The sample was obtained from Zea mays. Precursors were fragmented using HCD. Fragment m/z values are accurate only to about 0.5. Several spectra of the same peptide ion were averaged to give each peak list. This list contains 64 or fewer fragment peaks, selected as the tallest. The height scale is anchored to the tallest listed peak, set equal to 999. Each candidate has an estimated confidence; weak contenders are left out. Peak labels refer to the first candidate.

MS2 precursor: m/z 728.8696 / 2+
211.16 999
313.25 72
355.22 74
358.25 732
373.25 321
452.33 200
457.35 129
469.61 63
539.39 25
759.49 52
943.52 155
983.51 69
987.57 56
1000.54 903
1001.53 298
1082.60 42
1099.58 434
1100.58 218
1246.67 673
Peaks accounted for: 211.16: b2 | 1000.54: y9 | 358.25: b3 | 1246.67: y11 | 1099.58: y10 | 373.25: y3 | 1001.53: y9 13C | 1100.58: y10 13C | 452.33: y4-H2O | 943.52: y8 | 457.35: b4 | 355.22: y3-H2O | 983.51: y9-NH3 | 987.57: b9 | 1082.60: y10-NH3
Sequences that fit:
1) PIFVGTNEEPPEK	secure
PTMs: none; Chemical formula: C66H101N15O22; Theoretical neutral mass: 1455.7246 Da; Matched intensity: 96%; Cleavages seen: 6 of 12